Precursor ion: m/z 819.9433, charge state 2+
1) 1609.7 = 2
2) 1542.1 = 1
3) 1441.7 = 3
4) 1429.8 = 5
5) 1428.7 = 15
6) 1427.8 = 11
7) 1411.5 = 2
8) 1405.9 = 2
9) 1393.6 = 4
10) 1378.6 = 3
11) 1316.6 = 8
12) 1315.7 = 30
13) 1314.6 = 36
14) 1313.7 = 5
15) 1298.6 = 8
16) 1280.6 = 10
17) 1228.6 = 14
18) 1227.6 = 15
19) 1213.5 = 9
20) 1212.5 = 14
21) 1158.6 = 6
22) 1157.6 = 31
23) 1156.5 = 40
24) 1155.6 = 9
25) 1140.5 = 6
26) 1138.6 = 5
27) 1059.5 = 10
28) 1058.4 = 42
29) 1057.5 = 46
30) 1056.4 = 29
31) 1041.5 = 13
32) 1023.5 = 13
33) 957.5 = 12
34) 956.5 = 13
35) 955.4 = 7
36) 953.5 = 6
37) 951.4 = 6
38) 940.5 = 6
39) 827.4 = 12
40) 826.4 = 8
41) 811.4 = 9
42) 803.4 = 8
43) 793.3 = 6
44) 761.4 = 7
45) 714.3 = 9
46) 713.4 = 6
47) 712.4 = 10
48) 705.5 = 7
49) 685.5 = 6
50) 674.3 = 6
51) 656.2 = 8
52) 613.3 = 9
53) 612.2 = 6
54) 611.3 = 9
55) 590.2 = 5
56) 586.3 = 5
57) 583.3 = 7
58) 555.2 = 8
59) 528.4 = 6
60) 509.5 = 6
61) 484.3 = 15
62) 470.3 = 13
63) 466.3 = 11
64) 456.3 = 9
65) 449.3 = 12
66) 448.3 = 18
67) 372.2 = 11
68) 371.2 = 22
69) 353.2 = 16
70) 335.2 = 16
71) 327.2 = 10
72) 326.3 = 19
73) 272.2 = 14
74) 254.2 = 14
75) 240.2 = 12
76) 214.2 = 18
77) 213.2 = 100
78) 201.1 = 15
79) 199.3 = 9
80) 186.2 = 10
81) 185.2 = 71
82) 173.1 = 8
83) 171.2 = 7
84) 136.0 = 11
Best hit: VLLSAVTENTYLM[Carbamidomethyl]K (prob. 55%) or VLLSAVTENTYLMK[Carbamidomethyl] (prob. 20%)
Assignments under the best match:
- 335.2: y(2) +M[Carbamidomethyl]K
- 448.3: y(3) +L
- 611.3: y(4) +Y
- 712.4: y(5) +T
- 826.4: y(6) +N
- 955.4: y(7) +E
- 1056.4: y(8) +T
- 1155.6: y(9) +V
- 1313.7: y(11) +SA
- 213.2: b(2) +VL
- 326.3: b(3) +L
- 484.3: b(5) +SA
- 583.3: b(6) +V
- 1138.6: y(9)-NH3
- 761.4: y(13)-H2O(2+)
- 466.3: b(5)-H2O
- 185.2: a(2)
- 456.3: a(5)
- 136.0: immonium Y
- 713.4: y(5)+i

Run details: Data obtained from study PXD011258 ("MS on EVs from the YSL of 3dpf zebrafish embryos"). Species of origin: Danio rerio. Sample conditions: material: extracellular vesicles. Proteins were cut into peptides with trypsin. Mass spectrometer: LTQ Orbitrap. Fragmentation method: HCD. Fragment m/z values are accurate only to about 0.5.